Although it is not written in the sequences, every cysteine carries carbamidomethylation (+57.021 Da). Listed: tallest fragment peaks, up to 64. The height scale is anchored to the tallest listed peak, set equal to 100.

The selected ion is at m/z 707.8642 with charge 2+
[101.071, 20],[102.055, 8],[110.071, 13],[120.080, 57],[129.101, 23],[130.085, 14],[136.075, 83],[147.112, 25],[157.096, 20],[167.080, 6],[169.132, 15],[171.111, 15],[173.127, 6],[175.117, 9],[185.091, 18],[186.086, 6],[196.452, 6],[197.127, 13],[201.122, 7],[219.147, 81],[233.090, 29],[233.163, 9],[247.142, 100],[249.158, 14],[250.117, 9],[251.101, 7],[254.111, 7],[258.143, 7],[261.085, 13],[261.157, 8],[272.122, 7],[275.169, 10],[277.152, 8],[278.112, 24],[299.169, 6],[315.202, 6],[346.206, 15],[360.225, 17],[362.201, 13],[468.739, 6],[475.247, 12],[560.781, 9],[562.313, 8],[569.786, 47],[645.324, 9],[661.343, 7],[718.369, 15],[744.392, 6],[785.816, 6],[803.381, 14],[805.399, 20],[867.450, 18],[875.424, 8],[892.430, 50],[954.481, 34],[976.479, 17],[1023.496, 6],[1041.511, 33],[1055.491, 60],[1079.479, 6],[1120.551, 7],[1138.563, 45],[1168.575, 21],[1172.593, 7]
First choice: VFIYSSGSVEAQK
Chance of being right: 99%
Other candidates: -
Modified residues: none
Calculated mass: 1413.7140 Da
Error: -0.1 ppm
Explained intensity: 59%
Bonds covered: 10 of 12
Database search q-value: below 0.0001
Protein match: Enolase-phosphatase E1 (ENOPH1, A0A671WKJ3)
Residues: 149-161
Precursor neutral mass: 1413.714 Da
Residues whose order the peaks leave open: V1-F2, S8-V9
Ions assigned: 101.071 (imm(Q)); 102.055 (imm(E)); 120.080 (imm(F)); 129.101 (y1-H2O+); 130.085 (y1-NH3+); 136.075 (imm(Y)); 147.112 (y1+); 219.147 (a2+); 233.090 (internal YS-H2O); 233.163 (internal FI-CO); 247.142 (b2+); 249.158 (internal IY-CO); 251.101 (internal YS); 258.143 (y2-NH3+); 261.157 (internal FI); 275.169 (y2+); 277.152 (internal IY); 346.206 (y3+); 360.225 (b3+); 475.247 (y4+); 661.343 (y6+); 718.369 (y7+); 805.399 (y8+); 892.430 (y9+); 1055.491 (y10+); 1168.575 (y11+)

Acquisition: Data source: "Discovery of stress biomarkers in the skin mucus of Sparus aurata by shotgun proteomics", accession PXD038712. Sample source (organism): Sparus aurata. Sample details: material: skin mucus; treatment: hypoxia. The peptides come from proteins digested with trypsin. Measurements were performed with Q Exactive as the instrument.